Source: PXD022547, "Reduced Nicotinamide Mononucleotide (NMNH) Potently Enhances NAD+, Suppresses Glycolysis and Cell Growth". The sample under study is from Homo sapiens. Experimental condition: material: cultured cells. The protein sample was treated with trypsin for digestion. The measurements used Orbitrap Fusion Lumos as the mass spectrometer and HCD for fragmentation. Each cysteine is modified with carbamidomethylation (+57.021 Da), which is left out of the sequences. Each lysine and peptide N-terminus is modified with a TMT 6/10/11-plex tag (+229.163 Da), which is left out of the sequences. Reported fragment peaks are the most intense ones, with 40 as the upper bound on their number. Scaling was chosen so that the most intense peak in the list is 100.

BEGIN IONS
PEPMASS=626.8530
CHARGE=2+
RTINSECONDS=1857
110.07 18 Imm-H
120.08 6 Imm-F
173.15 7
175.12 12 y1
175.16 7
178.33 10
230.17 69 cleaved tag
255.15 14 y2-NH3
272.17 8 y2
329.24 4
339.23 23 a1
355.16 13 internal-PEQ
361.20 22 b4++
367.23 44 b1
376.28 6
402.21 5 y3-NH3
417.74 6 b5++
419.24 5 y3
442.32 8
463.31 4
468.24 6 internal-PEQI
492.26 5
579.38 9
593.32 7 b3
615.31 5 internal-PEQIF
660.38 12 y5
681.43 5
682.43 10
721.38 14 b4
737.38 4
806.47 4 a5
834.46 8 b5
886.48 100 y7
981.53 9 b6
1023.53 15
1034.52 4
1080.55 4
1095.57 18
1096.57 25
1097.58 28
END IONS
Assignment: HPEQIFPR (confident, 99%)
PTMs: only the fixed ones
Molecular formula: C55[13C]4H90N15[15N]O14
Explained intensity: 70%
Bond coverage: 6 of 7
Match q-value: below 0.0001
From protein: Small ribosomal subunit protein uS9m (MRPS9, P82933)
Location: 127-134
Neutral mass: 1251.691 Da